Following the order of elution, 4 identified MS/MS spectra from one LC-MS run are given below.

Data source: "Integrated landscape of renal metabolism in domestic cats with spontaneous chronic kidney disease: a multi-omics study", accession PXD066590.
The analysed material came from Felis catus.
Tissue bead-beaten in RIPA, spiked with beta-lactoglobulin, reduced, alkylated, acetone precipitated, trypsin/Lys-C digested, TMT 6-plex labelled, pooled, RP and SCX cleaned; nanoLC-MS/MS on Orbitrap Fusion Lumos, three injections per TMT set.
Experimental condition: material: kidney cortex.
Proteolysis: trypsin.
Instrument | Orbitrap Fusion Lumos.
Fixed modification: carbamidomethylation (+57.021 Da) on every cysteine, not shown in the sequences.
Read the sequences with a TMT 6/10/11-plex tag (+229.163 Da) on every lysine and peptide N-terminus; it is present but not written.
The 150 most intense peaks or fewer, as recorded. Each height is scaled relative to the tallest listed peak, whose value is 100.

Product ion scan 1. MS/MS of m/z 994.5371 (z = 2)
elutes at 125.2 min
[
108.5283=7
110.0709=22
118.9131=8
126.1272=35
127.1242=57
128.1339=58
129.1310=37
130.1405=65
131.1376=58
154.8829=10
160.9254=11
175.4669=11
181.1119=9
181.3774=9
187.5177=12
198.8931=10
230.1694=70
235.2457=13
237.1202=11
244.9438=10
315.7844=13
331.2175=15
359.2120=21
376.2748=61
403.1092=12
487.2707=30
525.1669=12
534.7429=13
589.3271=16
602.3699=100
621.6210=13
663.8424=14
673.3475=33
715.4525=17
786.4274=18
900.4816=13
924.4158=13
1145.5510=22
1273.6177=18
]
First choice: EQWLNNMQIPEK
Assignment confidence: firm
Other candidates: none
Modified residues: only the fixed ones; Protein: Spectrin beta chain (SPTBN1, A0ABI7VQT8); Position in protein: 869-880; Observed mass: 1987.060 Da
Fragment annotation:
126.13  tag reporter
127.12  tag reporter
128.13  tag reporter
129.13  tag reporter
130.14  tag reporter
131.14  tag reporter
230.17  tag ion
331.22  a_1+
359.21  b_1+
376.27  y_1+
487.27  b_2+
602.37  y_3+
673.35  b_3+
715.45  y_4+
786.43  b_4+
900.48  b_5+
1145.55  b_7+
1273.62  b_8+

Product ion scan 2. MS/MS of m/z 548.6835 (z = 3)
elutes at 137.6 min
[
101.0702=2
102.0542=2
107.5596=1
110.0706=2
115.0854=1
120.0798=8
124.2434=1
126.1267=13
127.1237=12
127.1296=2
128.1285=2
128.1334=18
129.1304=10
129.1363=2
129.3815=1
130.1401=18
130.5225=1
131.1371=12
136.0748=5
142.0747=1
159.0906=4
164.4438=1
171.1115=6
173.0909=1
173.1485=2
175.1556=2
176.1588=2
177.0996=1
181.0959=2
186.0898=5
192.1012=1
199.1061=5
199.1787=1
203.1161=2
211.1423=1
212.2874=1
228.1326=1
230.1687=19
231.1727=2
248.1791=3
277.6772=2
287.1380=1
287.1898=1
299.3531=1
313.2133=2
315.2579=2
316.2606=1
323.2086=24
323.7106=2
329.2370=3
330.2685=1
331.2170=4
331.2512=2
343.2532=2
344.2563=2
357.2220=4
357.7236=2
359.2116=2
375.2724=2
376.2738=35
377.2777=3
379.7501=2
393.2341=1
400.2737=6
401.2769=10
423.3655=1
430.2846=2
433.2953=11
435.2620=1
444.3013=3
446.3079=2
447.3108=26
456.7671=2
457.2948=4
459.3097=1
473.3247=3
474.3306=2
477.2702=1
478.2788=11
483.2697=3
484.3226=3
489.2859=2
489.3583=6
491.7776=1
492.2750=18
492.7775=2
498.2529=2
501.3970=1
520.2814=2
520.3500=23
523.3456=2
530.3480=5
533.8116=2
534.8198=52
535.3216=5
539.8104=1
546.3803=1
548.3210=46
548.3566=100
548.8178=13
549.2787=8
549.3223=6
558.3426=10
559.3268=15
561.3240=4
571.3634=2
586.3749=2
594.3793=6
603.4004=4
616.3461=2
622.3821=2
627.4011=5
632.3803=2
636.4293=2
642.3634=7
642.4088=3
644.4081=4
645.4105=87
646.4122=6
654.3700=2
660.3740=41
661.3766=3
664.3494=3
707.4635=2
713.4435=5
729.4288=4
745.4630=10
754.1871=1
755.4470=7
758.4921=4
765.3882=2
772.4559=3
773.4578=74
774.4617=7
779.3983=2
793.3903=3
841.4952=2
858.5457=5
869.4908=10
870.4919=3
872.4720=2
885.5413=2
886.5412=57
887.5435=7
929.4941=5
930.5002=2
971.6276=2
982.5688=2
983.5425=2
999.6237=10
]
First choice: TLDTLLLPTAK
Assignment confidence: firm
Other candidates: none
Modified residues: only the fixed ones; Protein: IQ motif containing GTPase activating protein 2 (IQGAP2, A0ABI7Z515); Position in protein: 520-530; Observed mass: 1643.029 Da
Fragment annotation:
126.13  tag reporter
127.12  tag reporter
127.13  tag reporter
128.13  tag reporter
128.13  tag reporter
129.13  tag reporter
129.14  tag reporter
130.14  tag reporter
131.14  tag reporter
171.11  int PT-CO
173.09  int TA
181.10  int PT-H2O
199.11  int PT
211.14  int LP
230.17  tag ion
231.17  tag ion M+1
323.21  y_4++
323.71  y_4++ M+1
331.22  b_1+
376.27  y_1+
377.28  y_1+ M+1
379.75  y_5++
430.28  y_2-NH3+
444.30  b_2+
447.31  y_2+
484.32  y_7-NH3++
530.35  y_3-H2O+
559.33  b_3+
627.40  y_4-H2O+
632.38  a_4+
642.36  b_4-H2O+
645.41  y_4+
646.41  y_4+ M+1
660.37  b_4+
661.38  b_4+ M+1
745.46  a_5+
755.45  b_5-H2O+
758.49  y_5+
773.46  b_5+
774.46  b_5+ M+1
858.55  a_6+
886.54  b_6+
887.54  b_6+ M+1
971.63  a_7+
999.62  b_7+

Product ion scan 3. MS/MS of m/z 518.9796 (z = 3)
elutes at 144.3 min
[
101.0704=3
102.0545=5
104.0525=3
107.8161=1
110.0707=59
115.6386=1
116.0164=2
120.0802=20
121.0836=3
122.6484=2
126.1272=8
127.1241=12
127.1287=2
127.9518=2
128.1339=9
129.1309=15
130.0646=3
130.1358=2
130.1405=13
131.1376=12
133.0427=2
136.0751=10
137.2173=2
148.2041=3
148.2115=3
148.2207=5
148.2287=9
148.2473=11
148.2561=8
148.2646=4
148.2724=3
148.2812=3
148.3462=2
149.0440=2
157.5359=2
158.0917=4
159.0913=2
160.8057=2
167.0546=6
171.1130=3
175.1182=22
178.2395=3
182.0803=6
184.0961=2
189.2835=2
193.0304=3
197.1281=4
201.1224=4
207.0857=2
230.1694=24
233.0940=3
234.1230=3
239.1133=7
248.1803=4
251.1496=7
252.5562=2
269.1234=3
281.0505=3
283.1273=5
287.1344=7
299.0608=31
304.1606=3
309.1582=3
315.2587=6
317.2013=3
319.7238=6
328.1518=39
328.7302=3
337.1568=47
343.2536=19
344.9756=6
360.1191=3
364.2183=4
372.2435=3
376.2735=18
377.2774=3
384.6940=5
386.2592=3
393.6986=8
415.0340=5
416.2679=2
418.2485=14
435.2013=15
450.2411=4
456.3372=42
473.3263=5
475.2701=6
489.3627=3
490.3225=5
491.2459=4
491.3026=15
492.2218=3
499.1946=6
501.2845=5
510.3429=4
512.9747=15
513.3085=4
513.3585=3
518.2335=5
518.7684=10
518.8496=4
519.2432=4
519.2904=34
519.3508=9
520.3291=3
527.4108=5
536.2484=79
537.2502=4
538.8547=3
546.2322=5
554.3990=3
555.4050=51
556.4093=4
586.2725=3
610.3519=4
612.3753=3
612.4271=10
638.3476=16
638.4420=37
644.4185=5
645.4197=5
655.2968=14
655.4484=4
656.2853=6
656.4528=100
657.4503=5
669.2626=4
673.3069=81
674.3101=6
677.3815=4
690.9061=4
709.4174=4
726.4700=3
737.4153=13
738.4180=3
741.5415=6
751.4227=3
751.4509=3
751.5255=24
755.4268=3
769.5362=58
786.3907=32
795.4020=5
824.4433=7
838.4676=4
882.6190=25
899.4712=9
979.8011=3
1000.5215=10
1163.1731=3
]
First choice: ILVTLLHTMER
Assignment confidence: firm
Other candidates: none
Modified residues: only the fixed ones; Protein: Acetyl-CoA acetyltransferase 2 (HMGCLL1, A0ABI7Z4M2); Position in protein: 481-491; Observed mass: 1553.917 Da
Fragment annotation:
102.05  imm(E)
104.05  imm(M)
110.07  imm(H)
126.13  tag reporter
127.12  tag reporter
127.13  tag reporter
128.13  tag reporter
129.13  tag reporter
130.14  tag reporter
130.14  tag reporter
131.14  tag reporter
158.09  y_1-NH3+
175.12  y_1+
201.12  int VT
230.17  tag ion
233.09  int TM
239.11  int HT
251.15  int LH
287.13  y_2-NH3+
304.16  y_2+
315.26  a_1+
328.15  y_5-H2O++
337.16  y_5++
343.25  b_1+
384.69  y_6-H2O++
393.70  y_6++
435.20  y_3+
450.24  y_7++
456.34  b_2+
499.19  int HTME
510.34  b_7++
512.97  precursor-H2O+++
513.31  precursor-H2O+++ M+1
527.41  a_3+
536.25  y_4+
537.25  y_4+ M+1
555.41  b_3+
556.41  b_3+ M+1
638.44  b_4-H2O+
655.30  y_5-H2O+
656.29  y_5-NH3+
656.45  b_4+
657.45  b_4+ M+1
673.31  y_5+
674.31  y_5+ M+1
690.91  b_10++
741.54  a_5+
751.53  b_5-H2O+
769.54  b_5+
786.39  y_6+
882.62  b_6+
899.47  y_7+
1000.52  y_8+

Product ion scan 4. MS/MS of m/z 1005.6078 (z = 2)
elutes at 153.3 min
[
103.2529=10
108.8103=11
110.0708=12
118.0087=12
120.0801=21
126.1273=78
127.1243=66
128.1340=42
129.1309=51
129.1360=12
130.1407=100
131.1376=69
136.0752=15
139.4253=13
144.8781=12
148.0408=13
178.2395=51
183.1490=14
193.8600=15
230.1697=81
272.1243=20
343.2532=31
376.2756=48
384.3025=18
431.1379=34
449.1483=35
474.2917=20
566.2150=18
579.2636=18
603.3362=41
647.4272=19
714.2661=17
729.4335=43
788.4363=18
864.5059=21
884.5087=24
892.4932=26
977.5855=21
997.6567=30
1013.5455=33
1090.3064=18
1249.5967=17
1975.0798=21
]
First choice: LMEPALEPLAQVLK
Assignment confidence: good
Other candidates: none
Modified residues: only the fixed ones; Protein: Malonyl-CoA:ACP transacylase (MAT) domain-containing protein (MCAT, A0ABI7ZQP1); Position in protein: 273-286; Observed mass: 2009.201 Da
Fragment annotation:
126.13  tag reporter
127.12  tag reporter
128.13  tag reporter
129.13  tag reporter
129.14  tag reporter
130.14  tag reporter
131.14  tag reporter
230.17  tag ion
343.25  b_1+
376.28  y_1+
474.29  b_2+
603.34  b_3+
884.51  b_6+
997.66  y_7+
1013.55  b_7+